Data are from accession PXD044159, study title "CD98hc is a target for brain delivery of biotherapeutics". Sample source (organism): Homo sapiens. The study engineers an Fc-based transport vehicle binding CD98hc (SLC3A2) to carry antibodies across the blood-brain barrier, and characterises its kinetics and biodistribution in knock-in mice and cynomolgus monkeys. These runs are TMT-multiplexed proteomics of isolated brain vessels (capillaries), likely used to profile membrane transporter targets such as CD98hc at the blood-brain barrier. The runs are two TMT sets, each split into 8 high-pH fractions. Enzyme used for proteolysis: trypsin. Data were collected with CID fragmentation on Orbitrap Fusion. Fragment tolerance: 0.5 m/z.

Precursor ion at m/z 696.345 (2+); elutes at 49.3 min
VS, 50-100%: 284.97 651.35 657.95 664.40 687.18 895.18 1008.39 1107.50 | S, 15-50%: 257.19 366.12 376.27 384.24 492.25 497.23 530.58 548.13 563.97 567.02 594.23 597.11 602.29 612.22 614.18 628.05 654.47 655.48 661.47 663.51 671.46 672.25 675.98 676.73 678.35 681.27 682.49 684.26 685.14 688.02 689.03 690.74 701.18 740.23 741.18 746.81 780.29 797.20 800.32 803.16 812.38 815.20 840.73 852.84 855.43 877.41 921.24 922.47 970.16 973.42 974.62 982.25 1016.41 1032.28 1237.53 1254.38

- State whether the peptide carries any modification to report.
  Yes. Modification list: carbamidomethylation on C7 and a TMT 6/10/11-plex tag on K9.

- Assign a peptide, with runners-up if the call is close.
  HFVLDEC(cam)DK(tmt)
How sure: high

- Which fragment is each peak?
  376.27 y1+ +K(tmt), 651.35 y3+ +C(cam)D, 780.29 y4+ +E, 1008.39 y6+ +LD, 1107.50 y7+ +V, 628.05 y8++ +F, 284.97 b2+ +HF, 384.24 b3+ +V, 497.23 b4+ +L, 612.22 b5+ +D, 1016.41 b8+ +EC(cam)D, 877.41 y5-H2O+, 366.12 b3-H2O+, 594.23 b5-H2O+, 257.19 a2+, 687.18 prec-H2O++

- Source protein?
  ATP-dependent RNA helicase DDX39A (DDX39A, O00148), residues 191 to 199.

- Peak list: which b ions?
  b2, b3, b4, b5 and b8.

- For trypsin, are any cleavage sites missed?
  No site was missed.